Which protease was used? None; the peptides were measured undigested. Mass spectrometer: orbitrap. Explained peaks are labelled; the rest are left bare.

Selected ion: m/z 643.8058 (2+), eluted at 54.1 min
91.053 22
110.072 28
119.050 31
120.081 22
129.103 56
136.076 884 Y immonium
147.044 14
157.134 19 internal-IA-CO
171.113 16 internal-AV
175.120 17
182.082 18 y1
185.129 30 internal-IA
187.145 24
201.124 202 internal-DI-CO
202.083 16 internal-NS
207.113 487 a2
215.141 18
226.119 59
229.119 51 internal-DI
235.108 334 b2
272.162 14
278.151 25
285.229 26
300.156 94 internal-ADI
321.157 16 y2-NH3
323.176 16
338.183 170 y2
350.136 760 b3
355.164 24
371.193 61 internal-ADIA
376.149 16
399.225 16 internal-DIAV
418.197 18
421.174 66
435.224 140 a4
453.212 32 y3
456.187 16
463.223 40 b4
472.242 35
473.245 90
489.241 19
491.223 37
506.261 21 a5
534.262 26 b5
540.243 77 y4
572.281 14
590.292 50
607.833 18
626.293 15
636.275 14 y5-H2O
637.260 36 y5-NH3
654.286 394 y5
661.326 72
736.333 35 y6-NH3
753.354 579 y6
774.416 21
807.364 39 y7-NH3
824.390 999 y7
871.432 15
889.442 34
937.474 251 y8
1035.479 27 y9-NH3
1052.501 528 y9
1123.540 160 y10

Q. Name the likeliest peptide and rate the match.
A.
1) YADIAVNSDRY (secure)

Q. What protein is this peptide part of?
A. Intraflagellar transport protein 88 homolog (IFT88, Q13099), residues 472 to 482.

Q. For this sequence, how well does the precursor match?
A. m/z (calc) = 643.8042; error = +2.5 ppm.

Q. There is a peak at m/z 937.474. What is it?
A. The identity of the m/z 937.474 peak is y8: the last 8 residues (IAVNSDRY), charge 1+.

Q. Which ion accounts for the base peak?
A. The annotation at m/z 824.390 is y7, which stands for the last 7 residues (AVNSDRY), charge 1+.